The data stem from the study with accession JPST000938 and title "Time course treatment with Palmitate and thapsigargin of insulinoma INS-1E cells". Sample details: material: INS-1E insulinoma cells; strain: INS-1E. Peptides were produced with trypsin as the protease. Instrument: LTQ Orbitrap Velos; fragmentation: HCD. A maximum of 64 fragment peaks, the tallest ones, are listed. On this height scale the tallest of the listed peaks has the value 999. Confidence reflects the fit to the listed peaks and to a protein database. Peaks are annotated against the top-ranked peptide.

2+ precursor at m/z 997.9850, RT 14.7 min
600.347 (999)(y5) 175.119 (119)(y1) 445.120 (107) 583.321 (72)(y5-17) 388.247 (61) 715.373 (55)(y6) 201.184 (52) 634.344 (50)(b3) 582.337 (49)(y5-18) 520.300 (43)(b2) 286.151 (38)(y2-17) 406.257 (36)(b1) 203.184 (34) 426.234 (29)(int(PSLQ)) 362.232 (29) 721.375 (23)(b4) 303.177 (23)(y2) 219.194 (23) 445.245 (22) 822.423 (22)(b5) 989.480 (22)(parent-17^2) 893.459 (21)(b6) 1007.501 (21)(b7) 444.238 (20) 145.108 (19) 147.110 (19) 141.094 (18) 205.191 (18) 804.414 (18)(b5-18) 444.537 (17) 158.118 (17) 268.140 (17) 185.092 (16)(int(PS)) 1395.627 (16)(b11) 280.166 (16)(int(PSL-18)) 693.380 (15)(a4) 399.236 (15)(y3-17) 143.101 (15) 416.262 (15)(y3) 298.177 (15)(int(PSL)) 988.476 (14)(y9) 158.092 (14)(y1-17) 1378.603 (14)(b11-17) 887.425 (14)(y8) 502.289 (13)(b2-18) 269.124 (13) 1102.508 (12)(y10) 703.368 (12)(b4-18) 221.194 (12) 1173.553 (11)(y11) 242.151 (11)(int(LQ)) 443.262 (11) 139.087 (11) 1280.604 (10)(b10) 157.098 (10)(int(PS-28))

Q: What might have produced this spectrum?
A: (itraq8)-TNNSTANTGDDPSLQR
Match confidence: 99%

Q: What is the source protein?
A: BAR/IMD domain-containing adapter protein 2-like 1 (Baiap2l1, Q3KR97, Rattus norvegicus), residues 314 to 329.

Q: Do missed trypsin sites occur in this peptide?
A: No, none.

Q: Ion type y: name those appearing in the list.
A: y1, y2, y3, y5, y6, y8, y9, y10 and y11.